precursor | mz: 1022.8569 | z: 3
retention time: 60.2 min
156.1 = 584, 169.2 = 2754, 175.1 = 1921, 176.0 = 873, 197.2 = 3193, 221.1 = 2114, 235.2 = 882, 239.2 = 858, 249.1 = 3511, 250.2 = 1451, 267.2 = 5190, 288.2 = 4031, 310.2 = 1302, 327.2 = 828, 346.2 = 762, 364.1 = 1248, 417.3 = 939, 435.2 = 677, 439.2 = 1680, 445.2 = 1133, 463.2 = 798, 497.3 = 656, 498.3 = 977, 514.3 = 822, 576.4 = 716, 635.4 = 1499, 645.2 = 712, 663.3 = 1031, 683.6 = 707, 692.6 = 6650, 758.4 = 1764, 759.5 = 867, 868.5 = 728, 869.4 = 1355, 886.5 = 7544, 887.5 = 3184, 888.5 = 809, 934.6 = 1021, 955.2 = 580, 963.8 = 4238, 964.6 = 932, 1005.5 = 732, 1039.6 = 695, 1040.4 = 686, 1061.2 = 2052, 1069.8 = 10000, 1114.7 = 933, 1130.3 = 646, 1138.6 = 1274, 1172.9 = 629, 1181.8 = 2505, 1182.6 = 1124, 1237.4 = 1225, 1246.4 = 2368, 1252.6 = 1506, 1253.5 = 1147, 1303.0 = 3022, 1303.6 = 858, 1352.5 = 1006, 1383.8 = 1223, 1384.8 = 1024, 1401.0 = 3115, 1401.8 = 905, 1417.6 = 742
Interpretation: EHPVIESHPDNALEDLRLDKPFPELR
ID confidence: confident
Mods: none; Elemental formula: C136H212N38O43; Calculated mass: 3065.5570 Da; Matched intensity: 68%; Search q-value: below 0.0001; From protein: NEDD8-activating enzyme E1 regulatory subunit (NAE1, Q13564); Residues: 168-193; Species: Homo sapiens; Residues the ladder does not order: E1-H2, P9-D10, N11-D15, L16-R17, L18-D19, P21-F22
Annotation:
1069.8 y18^2
886.5 y7
692.6 y11^2
267.2 b2
963.8 y16^2
288.2 y2
249.1 b2-H2O
887.5 y7+i
1401.0 y24^2
1303.0 y22^2
1181.8 y20^2
1246.4 y21^2
175.1 y1
758.4 y6
1252.6 y10-H2O
1138.6 y19^2
364.1 b3
1383.8 y11
1253.5 y10-H2O+i
445.2 b4-H2O
1384.8 y11+i
1352.5 y23^2
417.3 y3
1114.7 y9
759.5 y6+i
514.3 y4
463.2 b4
346.2 b3-H2O
868.5 y7-H2O
576.4 b5
435.2 a4
497.3 y4-NH3

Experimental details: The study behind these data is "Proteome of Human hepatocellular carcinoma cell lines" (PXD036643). Sample origin: Homo sapiens. Experimental condition: run type: fraction series; strain: HCCLM3; material: cultured cells; health: hepatocellular carcinoma; medium: DMEM with 10% fetal bovine serum; extract: whole-cell lysate tryptic peptides, high-pH reversed-phase fractionated; fraction: 4. Proteolytic enzyme: trypsin. Mass spectrometer: Q Exactive HF. Fragmentation method: HCD. MS2 resolution: low (0.5 m/z tolerance).